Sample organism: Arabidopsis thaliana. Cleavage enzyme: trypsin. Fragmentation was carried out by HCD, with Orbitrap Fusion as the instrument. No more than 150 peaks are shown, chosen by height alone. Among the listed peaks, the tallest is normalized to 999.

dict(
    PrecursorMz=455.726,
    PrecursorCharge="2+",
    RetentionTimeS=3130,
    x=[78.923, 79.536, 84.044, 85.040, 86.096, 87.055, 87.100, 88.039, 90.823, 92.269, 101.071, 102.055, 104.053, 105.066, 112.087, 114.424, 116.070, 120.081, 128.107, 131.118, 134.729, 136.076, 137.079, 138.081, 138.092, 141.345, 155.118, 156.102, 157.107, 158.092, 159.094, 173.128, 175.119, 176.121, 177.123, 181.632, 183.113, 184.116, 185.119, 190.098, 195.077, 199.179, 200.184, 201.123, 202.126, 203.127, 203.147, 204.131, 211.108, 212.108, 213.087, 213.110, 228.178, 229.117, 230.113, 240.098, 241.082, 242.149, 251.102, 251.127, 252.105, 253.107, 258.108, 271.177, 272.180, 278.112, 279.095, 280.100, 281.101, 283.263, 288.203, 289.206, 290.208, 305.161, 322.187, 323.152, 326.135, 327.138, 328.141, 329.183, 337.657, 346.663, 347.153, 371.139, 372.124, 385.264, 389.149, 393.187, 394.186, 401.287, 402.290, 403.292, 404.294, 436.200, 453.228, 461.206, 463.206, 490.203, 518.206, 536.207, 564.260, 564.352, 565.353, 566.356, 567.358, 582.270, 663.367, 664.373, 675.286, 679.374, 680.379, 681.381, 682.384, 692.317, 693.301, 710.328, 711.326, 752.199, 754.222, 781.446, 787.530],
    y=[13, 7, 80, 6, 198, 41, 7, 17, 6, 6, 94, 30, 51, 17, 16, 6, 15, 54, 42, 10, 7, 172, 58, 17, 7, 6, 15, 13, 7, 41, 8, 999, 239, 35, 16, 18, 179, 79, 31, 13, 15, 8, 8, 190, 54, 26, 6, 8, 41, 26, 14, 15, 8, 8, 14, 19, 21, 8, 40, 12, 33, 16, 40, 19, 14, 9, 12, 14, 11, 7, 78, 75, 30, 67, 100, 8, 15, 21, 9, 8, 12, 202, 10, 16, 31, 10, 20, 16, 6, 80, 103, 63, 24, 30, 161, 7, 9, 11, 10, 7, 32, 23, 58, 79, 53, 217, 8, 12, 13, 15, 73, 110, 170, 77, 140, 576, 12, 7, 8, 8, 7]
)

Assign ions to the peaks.
m/z 175.119: y1 +R
m/z 322.187: y2 +F
m/z 453.228: y3 +M
m/z 582.270: y4 +E
m/z 710.328: y5 +Q
m/z 201.123: b2 +SI
m/z 329.183: b3 +Q
m/z 157.107: y1-H2O
m/z 158.092: y1-NH3
m/z 305.161: y2-NH3
m/z 436.200: y3-NH3
m/z 564.260: y4-H2O
m/z 692.317: y5-H2O
m/z 693.301: y5-NH3
m/z 346.663: y5-H2O 2+
m/z 347.153: y5-NH3 2+
m/z 183.113: b2-H2O
m/z 173.128: a2
m/z 230.113: QE-CO internal
m/z 240.098: QE-H2O internal
m/z 242.149: IQ internal
m/z 258.108: QE internal
m/z 371.139: QEM-H2O internal
m/z 389.149: QEM internal
m/z 84.044: imm E-H2O
m/z 86.096: imm L/I
m/z 101.071: imm Q
m/z 102.055: imm E
m/z 104.053: imm M
m/z 112.087: imm R-NH3
m/z 120.081: imm F
m/z 87.100: imm L/I isotope
m/z 159.094: y1-NH3 isotope
m/z 176.121: y1 isotope
m/z 202.126: b2 isotope
m/z 711.326: y5 isotope

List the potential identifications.
  SIQEMFR (0.99)